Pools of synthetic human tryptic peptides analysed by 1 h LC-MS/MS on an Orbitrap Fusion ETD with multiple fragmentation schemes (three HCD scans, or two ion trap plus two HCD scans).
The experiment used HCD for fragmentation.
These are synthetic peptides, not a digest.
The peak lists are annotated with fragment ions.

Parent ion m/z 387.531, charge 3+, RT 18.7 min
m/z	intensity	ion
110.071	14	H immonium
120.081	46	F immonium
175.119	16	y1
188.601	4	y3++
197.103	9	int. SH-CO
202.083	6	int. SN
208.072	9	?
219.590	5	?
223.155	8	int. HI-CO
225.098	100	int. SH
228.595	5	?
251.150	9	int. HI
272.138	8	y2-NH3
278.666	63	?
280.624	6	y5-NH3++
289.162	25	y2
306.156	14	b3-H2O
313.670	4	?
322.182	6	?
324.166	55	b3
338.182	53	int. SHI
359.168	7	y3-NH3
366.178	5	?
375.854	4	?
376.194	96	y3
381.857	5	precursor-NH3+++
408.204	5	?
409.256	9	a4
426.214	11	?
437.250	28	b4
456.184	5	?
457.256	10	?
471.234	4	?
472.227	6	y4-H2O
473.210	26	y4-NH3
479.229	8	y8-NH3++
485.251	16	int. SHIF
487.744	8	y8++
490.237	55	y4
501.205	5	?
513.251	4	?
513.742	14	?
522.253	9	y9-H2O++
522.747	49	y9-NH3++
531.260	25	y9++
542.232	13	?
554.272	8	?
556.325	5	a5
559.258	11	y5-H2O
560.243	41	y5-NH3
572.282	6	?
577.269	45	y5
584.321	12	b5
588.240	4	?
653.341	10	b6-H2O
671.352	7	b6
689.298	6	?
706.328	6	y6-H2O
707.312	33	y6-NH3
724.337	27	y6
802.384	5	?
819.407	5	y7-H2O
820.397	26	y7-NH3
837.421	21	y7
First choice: VSHIFSNSNR
Probability: 99%
Mods: none
Molecular formula: C49H77N17O16
Matched intensity: 83%